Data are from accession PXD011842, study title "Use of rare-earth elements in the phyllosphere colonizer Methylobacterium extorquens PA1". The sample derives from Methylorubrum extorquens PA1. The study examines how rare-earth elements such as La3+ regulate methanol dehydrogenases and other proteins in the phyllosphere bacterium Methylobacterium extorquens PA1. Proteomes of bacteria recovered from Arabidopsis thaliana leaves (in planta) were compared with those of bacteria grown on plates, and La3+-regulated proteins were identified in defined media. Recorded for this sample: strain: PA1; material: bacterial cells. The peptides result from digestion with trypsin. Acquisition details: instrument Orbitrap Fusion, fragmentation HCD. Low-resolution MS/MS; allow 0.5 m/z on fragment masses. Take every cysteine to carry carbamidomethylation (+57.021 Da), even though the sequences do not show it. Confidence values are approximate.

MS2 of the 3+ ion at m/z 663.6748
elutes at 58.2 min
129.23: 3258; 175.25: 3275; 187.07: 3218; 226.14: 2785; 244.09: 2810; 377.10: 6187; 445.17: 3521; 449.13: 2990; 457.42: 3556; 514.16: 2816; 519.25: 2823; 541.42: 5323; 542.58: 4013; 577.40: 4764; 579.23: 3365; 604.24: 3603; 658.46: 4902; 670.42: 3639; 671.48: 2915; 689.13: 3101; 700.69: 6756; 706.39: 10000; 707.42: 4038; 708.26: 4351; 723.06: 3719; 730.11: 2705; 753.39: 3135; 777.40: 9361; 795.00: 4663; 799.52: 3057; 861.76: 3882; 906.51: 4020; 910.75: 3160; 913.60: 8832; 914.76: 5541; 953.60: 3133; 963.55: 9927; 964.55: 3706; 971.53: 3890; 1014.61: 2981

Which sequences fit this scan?
VRATLEENIGEAETVMAR
ID confidence: 99%

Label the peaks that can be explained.
y1	175.25
b8++	457.42
b9++	514.16
b5	541.42
y5	577.40
b6	670.42
y6	706.39
y6 13C	707.42
y7	777.40
b7	799.52
y8	906.51
b8	913.60
b8 13C	914.76
y9	963.55
y9 13C	964.55

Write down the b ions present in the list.
b5, b6, b7, b8 and b9.

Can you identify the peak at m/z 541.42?
m/z 541.42: b5, the first 5 residues (VRATL), charge 1+.

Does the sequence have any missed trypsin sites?
n = 1; after R2.

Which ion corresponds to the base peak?
At m/z 706.39 the ion is y6, which denotes the last 6 residues (ETVMAR), charge 1+.